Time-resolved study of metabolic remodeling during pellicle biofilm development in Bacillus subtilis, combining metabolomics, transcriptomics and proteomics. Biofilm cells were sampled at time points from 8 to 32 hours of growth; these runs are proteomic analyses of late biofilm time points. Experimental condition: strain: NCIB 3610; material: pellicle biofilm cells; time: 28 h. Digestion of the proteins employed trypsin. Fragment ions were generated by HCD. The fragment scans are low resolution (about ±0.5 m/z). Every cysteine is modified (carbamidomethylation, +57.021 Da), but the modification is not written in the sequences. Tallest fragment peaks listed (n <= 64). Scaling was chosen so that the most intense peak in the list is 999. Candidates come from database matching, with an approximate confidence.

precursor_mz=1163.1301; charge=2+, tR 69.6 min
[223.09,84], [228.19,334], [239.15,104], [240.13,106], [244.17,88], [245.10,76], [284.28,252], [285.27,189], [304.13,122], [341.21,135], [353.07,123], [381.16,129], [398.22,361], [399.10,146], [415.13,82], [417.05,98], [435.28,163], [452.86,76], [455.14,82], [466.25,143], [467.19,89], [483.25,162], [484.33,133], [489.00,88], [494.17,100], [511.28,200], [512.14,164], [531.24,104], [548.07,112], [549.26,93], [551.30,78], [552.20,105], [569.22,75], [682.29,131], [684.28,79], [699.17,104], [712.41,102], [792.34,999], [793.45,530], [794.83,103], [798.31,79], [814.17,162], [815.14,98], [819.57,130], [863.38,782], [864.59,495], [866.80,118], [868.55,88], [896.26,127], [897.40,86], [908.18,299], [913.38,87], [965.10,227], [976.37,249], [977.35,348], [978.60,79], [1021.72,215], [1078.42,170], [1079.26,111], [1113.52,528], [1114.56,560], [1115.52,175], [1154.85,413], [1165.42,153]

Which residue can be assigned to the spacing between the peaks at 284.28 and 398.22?
The gap amounts to 113.94; the matching residue is asparagine (N) at residue mass 114.04.

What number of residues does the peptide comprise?
Number of residues: 21.

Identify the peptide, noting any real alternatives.
1. GLLNLGMDVSVIHLAPFLMER [very strong]

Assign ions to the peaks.
b3 at 284.28 | y2 at 304.13 | b4-NH3 at 381.16 | b4 at 398.22 | y3 at 435.28 | a5 at 483.25 | b5-NH3 at 494.17 | b5 at 511.28 | y4-NH3 at 531.24 | b6-NH3 at 551.30 | b7-NH3 at 682.29 | y6 at 792.34 | y6 iso1 at 793.45 | y14(2+) or b8 at 814.17 | y7 at 863.38 | y16(2+) at 908.18 | b9 at 913.38 | y8 at 976.37 | y18(2+) at 1021.72 | y9 at 1113.52

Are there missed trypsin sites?
No, none.

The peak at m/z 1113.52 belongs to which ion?
Assignment for m/z 1113.52: y9, i.e. the last 9 residues (HLAPFLMER), charge 1+.